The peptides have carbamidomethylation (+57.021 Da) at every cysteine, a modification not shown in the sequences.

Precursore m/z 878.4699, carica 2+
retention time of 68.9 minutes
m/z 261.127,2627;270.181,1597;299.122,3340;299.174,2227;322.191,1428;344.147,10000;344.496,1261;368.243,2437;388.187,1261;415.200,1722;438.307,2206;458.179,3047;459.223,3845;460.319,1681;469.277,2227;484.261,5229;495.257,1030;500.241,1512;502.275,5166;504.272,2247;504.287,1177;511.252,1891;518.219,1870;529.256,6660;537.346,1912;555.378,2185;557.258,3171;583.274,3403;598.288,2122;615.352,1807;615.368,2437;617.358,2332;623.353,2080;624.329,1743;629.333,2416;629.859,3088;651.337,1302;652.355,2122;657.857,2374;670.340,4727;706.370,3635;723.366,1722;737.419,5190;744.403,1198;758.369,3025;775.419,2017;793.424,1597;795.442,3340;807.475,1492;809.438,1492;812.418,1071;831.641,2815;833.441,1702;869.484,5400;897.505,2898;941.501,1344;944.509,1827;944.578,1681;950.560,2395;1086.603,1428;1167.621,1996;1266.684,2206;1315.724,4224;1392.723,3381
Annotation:
* 344.147 = b3
* 502.275 = y4
* 670.340 = b7
* 557.258 = b6
* 615.368 = y5
* 299.174 = GGLA internal
* 944.509 = y8
* 723.366 = b8-H2O
* 270.181 = LVG internal
* 500.241 = b5
* 322.191 = LHA internal
* 1086.603 = y10
* 744.403 = y6
* 812.418 = b9
What it could be:
1) DDLVGGLAALSELHAFK	0.99
Mods: none
Elemental formula: C79H126N20O25
Monoisotopic mass: 1754.9203 Da
Intensity explained: 24%
Bonds covered: 8 of 16
Observed mass: 1754.925 Da
Peptide ends: one end was not made by the enzyme
Stretches of unproven order: D1-L3, V4-G5, L10-S11, H14-K17

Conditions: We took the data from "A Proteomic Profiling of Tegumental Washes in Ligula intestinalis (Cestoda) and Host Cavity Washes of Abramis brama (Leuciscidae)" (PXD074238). The study characterises the host–parasite interface between Ligula intestinalis plerocercoids and their fish host, the common bream. Proteomes of tegumental washes from the parasite surface and of body cavity washes from infected and uninfected bream were compared, with each sample run in duplicate. Washes in PBS with protease inhibitors; SDS lysis, TCEP reduction, chloroacetamide alkylation, S-Trap trypsin digestion; nano-LC on Aurora C18 column, 70-min gradient; timsTOF Pro positive-mode DDA-PASEF. Proteins were proteolysed with trypsin. Tandem mass spectra were obtained on timsTOF Pro.